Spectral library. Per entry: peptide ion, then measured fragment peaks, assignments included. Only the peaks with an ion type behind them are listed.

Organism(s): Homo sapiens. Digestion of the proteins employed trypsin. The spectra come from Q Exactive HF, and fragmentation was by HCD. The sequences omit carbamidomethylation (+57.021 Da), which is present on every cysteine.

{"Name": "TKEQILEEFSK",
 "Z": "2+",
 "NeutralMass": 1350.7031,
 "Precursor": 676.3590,
 "mz": [101.071, 102.055, 120.081, 129.102, 130.086, 147.113, 212.139, 213.123, 216.134, 230.150, 234.145, 240.097, 242.150, 243.134, 258.109, 341.182, 353.184, 359.192, 371.192, 372.174, 381.213, 433.238, 470.225, 484.275, 487.249, 492.245, 510.256, 600.335, 621.289, 625.833, 626.339, 639.298, 752.382, 865.468, 976.496, 993.523, 1104.558, 1105.539, 1122.569],
 "ab": [98, 40, 142, 999, 104, 157, 75, 41, 34, 226, 164, 31, 39, 46, 59, 61, 46, 121, 50, 52, 102, 25, 26, 26, 31, 38, 118, 26, 31, 48, 52, 102, 195, 107, 61, 80, 54, 35, 236],
 "label": ["imm. Q", "imm. E", "imm. F", "y1-H2O", "y1-NH3", "y1", "b2-H2O", "b2-NH3", "y2-H2O", "b2", "y2", "int(EQ-H2O)", "int(QI)", "int(LE)", "int(EQ)", "b3-H2O", "int(EQI-H2O)", "b3", "int(EQI)", "int(LEE)", "y3", "y7++", "b4-NH3", "int(EQIL)", "b4", "y4-H2O", "y4", "b5", "y5-H2O", "y10++", "y10++ isotope", "y5", "y6", "y7", "y8-NH3", "y8", "y9-H2O", "y9-NH3", "y9"]}
Match probability: 0.99